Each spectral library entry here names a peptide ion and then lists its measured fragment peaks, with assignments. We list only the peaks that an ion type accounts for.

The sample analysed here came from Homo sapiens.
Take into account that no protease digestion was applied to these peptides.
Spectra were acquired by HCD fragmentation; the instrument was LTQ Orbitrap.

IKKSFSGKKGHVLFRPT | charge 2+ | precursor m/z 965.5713
242.185 189 b2
257.196 132 KK internal
373.218 214 y3
520.285 222 y4
604.381 135 b5
633.372 388 y5
732.438 203 y6
737.420 131 y13++
780.931 416 y14++
835.979 125 y15-H2O++
836.483 189 y15-H2O++ M+1
844.979 999 y15++
869.497 294 y7
876.526 276 b8
909.022 380 y16++
909.524 463 y16++ M+1
926.517 933 y8
956.565 208 p-H2O++
957.059 386 p-NH3++
1004.624 237 b9
1054.613 861 y9
1182.707 212 y10
1239.726 536 y11
1326.760 826 y12
1473.825 505 y13
1560.852 645 y14
1688.954 319 y15
Confidence: 99%

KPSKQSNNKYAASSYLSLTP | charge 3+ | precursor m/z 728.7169
116.070 999 y1
136.075 566 imm Y
173.128 117 LS-CO internal
199.107 81 y2-H2O
201.123 112 LS internal
215.138 106 LT internal
217.117 411 y2
226.154 154 b2
302.170 97 SLT internal
313.187 65 b3
588.309 84 b10++
623.828 72 b11++
659.344 138 b12++
737.372 95 b14-H2O++
746.381 136 b14++
819.397 97 b15-NH3++
827.911 210 b15++
867.424 64 b8-NH3
875.446 87 b16-H2O++
884.455 162 b8
918.962 225 b17-H2O++
927.970 203 b17++
975.508 68 b18-H2O++
984.504 60 b18++
Confidence: 99%

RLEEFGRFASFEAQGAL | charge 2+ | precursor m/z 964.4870
120.080 235 imm F
132.101 78 y1
257.124 101 AQG internal
399.234 124 b3
528.275 204 b4
726.846 186 b12-NH3++
735.360 427 y7
770.877 79 b13++
826.390 118 b14-NH3++
834.909 105 b14++
854.905 139 b15-NH3++
863.418 116 b15++
863.916 137 b15++ M+1
871.438 107 b7-NH3
898.937 133 b16++
899.433 212 b16++ M+1
955.479 243 p-H2O++
955.971 999 p-NH3++
1018.503 82 b8-NH3
1089.542 121 b9-NH3
1176.572 163 b10-NH3
1400.691 192 y13
1452.687 172 b12-NH3
1523.716 127 b13-NH3
1529.735 108 y14
1771.869 75 y16
Confidence: 99%

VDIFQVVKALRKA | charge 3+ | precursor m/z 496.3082
120.080 423 imm F
187.107 309 a2
201.123 238 y2-NH3
215.102 298 b2
229.117 191 DI internal
276.133 437 FQ internal
374.249 78 y3
375.201 140 FQV internal
376.184 98 DIF internal
389.217 174 IFQ internal
442.804 119 y8++
487.332 135 y4
498.321 253 y9-NH3++
504.244 124 DIFQ internal
506.833 217 y9++
558.370 459 y5
580.367 818 y10++
603.312 108 b5
636.909 612 y11++
685.914 80 y12-NH3++
686.466 588 y6
694.422 999 y12++
785.533 862 y7
884.601 615 y8
1012.659 349 y9
1159.729 122 y10
Confidence: 99%

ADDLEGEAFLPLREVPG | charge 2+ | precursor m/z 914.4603
120.080 151 imm F
173.091 999 y2
187.071 297 b2
201.123 162 DL-CO internal
229.117 98 DL internal
302.097 822 b3
387.187 125 a4
415.182 147 b4
496.286 179 PLRE internal
544.224 97 b5
595.352 171 PLREV internal
767.438 847 y7
880.523 342 y8
1027.591 420 y9
1098.628 429 y10
1227.673 111 y11
1284.690 468 y12
1413.736 185 y13
1414.736 216 y13 M+1
1528.758 132 a14
1556.757 162 b14
1557.764 209 b14 M+1
1627.826 387 a15
1655.825 131 b15
1656.821 155 b15 M+1
Confidence: 99%